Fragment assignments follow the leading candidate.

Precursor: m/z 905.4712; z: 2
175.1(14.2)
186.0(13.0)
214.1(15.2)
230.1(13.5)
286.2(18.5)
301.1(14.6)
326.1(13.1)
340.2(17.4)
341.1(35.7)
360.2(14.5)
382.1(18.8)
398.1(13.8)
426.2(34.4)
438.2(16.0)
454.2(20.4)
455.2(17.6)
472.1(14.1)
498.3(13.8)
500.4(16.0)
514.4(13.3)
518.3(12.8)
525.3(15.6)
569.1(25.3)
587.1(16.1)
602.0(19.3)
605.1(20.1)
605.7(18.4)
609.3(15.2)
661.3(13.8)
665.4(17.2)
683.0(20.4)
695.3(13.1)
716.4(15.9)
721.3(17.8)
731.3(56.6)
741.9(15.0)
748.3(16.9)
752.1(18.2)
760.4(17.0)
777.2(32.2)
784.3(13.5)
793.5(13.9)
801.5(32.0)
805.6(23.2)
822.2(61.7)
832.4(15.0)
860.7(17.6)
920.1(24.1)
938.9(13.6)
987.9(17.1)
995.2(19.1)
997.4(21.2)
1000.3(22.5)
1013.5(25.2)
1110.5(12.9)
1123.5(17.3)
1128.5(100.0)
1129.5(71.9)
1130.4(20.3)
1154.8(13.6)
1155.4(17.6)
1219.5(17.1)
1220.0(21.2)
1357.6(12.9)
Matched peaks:
* 1128.5 = y11
* 1129.5 = y11+i
* 341.1 = b4
* 426.2 = a5
* 569.1 = b6
* 1013.5 = y10-H2O
* 454.2 = b5
* 286.2 = y3-NH3
* 665.4 = b7-NH3
* 760.4 = y7
* 214.1 = y2-H2O
* 832.4 = b9-H2O
* 175.1 = y1
* 1110.5 = y11-H2O
Interpretation: [Gln->pyro-Glu]-QTAGIDIPATVENLTAGR
Reliability: highly likely
Modified residues: cyclisation to pyroglutamate on the N-terminus | Theoretical neutral mass: 1808.9268 Da | Matched intensity: 31% | Bonds covered: 6 of 17 | Protein: Band 7 protein (Tery_0313, Q119N5) | Taxon: Trichodesmium erythraeum | Order not shown by the fragments: Q1-G4, P8-V11, E12-G17

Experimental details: The sample derives from Trichodesmium erythraeum IMS101. The sample: strain: IMS101. Proteolytic enzyme: trypsin. MS used: Orbitrap Fusion. Fragment masses are of low resolution, good to about 0.5 m/z.